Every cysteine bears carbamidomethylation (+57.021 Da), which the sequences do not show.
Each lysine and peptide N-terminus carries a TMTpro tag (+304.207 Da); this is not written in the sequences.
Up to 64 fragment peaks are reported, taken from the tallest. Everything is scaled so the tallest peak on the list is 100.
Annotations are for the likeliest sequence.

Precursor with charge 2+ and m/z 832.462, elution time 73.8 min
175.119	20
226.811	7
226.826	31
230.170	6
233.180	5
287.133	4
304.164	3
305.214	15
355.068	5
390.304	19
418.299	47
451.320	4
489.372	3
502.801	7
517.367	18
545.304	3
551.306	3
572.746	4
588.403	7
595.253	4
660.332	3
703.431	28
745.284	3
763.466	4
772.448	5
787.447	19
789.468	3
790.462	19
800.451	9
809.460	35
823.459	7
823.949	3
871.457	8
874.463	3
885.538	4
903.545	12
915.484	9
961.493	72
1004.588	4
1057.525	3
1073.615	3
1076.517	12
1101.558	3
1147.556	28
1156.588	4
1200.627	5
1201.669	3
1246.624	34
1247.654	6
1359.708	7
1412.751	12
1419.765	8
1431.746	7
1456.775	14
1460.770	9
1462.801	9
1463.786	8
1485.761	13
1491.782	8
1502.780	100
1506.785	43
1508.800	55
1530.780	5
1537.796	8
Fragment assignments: y1+ at 175.119, y2+ at 304.164, y4+ at 545.304, y5+ at 660.332, y7+ at 874.463, y8+ at 961.493, y9+ at 1076.517, y10+ at 1147.556, y11+ at 1246.624, b1+ at 418.299, b2+ at 517.367, b3+ at 588.403, b4+ at 703.431, b5+ at 790.462, b6+ at 903.545, b7+ at 1004.588, y2-NH3+ at 287.133, b5-H2O+ at 772.448, b6-H2O+ at 885.538, a1+ at 390.304, a2+ at 489.372, precursor-H2O++ at 823.459, precursor-NH3++ at 823.949, whole tag at 305.214
Rank 1: LVADSITS(+27.99)QLER [85%]
PTMs: formylation on S8 | Share of listed intensity explained: 43% | Backbone bonds with an ion: 10 of 11 | Residues the ladder does not order: Q9-L10

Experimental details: Proteins were subjected to digestion with trypsin. Which instrument? Orbitrap Fusion Lumos.